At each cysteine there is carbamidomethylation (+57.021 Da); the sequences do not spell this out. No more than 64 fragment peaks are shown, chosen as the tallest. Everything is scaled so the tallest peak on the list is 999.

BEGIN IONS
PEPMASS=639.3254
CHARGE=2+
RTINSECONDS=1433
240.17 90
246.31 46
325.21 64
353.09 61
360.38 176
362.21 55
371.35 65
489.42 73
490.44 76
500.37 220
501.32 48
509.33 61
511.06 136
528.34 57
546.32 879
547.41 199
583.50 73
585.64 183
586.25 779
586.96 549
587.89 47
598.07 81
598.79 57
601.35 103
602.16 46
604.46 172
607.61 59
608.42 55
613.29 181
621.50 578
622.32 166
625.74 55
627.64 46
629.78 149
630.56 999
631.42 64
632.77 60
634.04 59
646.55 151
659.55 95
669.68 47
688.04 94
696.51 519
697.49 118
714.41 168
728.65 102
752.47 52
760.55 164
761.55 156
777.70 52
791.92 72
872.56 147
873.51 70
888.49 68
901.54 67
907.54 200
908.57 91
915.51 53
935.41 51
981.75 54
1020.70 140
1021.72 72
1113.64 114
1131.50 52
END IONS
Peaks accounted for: 246.31 (y2 +VK); 360.38 (y3 +N); 489.42 (y4 +E); 546.32 (y5 +G); 659.55 (y6 +I); 760.55 (y7 +T); 907.54 (y8 +M[+15.9949]); 1020.70 (y9 +I); 511.06 (y9²⁺); 371.35 (b3 +EQI); 528.34 (y5-H2O); 240.17 (b2-H2O); 500.37 (b4-H2O); 601.35 (b5-H2O); 714.41 (b6-H2O); 901.54 (b8-NH3); 1113.64 (b10-H2O); 490.44 (a4); 630.56 (precursor-H2O²⁺); 547.41 (y5+i); 602.16 (b5-H2O+i); 908.57 (y8+i); 1021.72 (y9+i)
Top hit: EQIM[+15.9949]TIGENVK (99%)
Modifications: oxidation on M4
Formula: C53H92N14O20S
Precursor error: +2.3 ppm
Cleavages seen: 8 of 10
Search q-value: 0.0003
Precursor neutral mass: 1276.636 Da
Residues the ladder does not order: E1-Q2, V10-K11

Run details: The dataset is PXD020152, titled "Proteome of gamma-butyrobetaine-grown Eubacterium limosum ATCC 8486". Origin (species): Eubacterium limosum. Proteome of Eubacterium limosum grown on gamma-butyrobetaine to identify enzymes for its demethylation. Four biological replicate cultures were analyzed; comparison to lactate-grown cells comes from earlier datasets. The sample: strain: ATCC 8486; genome: CP019962.1; material: cells; treatment: gamma-butyrobetaine as growth substrate; dose: 50 mM; medium: defined anaerobic low salt medium. The proteins underwent trypsin digestion. The mass spectrometer was Orbitrap Fusion. Fragment m/z values are accurate only to about 0.5.